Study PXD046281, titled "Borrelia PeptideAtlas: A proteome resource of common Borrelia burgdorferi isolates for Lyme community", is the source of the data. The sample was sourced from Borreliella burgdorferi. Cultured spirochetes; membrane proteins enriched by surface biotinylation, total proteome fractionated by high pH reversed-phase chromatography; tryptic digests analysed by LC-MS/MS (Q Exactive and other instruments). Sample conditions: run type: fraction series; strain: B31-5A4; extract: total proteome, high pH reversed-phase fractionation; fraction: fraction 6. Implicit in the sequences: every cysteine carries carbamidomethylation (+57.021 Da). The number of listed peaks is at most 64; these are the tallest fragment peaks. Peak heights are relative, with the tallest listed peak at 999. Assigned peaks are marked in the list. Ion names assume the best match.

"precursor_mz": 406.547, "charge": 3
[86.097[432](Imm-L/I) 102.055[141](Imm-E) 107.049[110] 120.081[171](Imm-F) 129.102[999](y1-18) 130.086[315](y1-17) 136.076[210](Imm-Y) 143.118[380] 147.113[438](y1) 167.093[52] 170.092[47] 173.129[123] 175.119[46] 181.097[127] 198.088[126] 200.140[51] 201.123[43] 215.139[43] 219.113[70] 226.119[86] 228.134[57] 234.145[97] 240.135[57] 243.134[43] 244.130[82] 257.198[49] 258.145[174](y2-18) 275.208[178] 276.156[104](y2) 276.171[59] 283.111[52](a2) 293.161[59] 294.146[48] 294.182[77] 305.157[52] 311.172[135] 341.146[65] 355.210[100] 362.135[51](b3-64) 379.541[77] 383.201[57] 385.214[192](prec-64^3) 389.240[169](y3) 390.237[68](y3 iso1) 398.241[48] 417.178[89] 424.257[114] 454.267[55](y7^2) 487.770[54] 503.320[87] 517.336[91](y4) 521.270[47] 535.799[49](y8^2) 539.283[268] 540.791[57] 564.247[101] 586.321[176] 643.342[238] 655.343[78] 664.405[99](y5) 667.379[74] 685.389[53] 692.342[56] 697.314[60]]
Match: M(ox)YDKFKIEK
Match confidence: 99%
Close rivals: n/a
Theoretical neutral mass: 1216.6162 Da | Explained intensity: 48% | Backbone bonds with an ion: 7 of 8 | Neutral mass: 1216.619 Da | Order taken from the database: D3-K4